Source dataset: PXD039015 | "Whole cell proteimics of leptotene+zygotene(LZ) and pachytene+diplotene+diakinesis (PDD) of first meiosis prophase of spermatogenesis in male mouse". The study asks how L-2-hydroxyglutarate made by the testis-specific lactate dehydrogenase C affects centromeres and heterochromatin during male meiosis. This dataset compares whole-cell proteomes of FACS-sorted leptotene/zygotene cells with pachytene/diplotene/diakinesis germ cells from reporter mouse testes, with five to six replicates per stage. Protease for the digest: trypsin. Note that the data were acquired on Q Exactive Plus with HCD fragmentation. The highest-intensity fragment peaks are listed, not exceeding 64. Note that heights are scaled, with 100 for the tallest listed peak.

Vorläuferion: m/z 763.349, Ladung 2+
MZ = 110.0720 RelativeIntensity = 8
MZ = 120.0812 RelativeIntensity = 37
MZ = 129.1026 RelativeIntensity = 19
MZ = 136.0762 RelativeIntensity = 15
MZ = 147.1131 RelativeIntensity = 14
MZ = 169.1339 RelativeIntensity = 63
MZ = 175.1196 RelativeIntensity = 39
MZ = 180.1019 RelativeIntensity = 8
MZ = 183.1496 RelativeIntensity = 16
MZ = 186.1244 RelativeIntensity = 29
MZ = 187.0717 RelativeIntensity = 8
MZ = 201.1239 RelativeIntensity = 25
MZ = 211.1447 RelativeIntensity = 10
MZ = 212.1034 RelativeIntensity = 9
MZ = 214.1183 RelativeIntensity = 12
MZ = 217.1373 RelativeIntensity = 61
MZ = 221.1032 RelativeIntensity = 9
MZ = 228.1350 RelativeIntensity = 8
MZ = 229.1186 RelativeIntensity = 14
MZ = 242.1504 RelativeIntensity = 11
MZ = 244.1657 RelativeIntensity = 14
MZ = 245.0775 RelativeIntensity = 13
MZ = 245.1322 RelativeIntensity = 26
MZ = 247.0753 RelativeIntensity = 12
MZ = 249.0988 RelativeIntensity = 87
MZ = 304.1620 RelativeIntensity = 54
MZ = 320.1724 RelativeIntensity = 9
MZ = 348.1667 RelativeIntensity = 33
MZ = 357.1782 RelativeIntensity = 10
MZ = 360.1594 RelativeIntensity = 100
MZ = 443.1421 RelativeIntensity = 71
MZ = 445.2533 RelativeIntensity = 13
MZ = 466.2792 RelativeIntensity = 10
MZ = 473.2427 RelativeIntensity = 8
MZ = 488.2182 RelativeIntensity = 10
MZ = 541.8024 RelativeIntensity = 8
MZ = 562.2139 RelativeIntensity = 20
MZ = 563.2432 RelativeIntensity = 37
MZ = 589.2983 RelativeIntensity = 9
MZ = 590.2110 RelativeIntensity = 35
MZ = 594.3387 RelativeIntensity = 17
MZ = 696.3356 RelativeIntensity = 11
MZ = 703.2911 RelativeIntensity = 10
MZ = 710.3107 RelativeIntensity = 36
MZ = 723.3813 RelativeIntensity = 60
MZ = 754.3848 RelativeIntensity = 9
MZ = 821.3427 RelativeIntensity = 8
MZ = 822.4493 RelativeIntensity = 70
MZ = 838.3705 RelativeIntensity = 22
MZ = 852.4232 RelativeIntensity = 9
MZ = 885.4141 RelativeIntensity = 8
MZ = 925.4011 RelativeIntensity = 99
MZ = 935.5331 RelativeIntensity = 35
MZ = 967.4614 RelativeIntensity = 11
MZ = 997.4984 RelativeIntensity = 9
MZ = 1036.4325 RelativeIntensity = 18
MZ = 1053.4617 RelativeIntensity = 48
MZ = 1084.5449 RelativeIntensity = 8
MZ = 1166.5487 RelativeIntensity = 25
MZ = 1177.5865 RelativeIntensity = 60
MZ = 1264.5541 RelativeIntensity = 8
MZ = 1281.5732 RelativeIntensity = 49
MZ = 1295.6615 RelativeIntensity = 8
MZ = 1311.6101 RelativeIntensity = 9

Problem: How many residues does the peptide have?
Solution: Residues: 13.

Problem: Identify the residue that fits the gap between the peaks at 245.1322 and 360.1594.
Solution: Subtraction gives 115.0272, which matches the residue mass of aspartate (D) (115.0269).

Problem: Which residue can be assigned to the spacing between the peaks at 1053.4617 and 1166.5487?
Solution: The separation is 113.0870, consistent with leucine or isoleucine (L/I) at residue mass 113.0841.

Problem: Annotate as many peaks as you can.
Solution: 120.08 is immonium F, 175.12 is y1, 201.12 is int(DL-CO), 217.14 is a2, 229.12 is int(DL), 242.15 is int(LQ), 245.08 is int(DE), 245.13 is b2, 247.08 is int(MD), 304.16 is y2, 357.18 is int(DLQ), 360.16 is b3, 473.24 is b4, 488.22 is int(MDLQ), 563.24 is y5, 710.31 is y6, 821.34 is y7-NH3, 838.37 is y7, 925.40 is y8, 1036.43 is y9-NH3, 1053.46 is y9, 1166.55 is y10, 1264.55 is y11-NH3, 1281.57 is y11

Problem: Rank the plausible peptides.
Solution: LMDLQSQFGSDER
Estimated confidence: very likely

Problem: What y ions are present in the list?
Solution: y1, y2, y5, y6, y7, y8, y9, y10 and y11.

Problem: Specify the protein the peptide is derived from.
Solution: Nucleolar protein 8 (Nol8, Q3UHX0), residues 848 to 860.

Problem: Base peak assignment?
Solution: It is b3 at m/z 360.1594: the first 3 residues (LMD), charge 1+.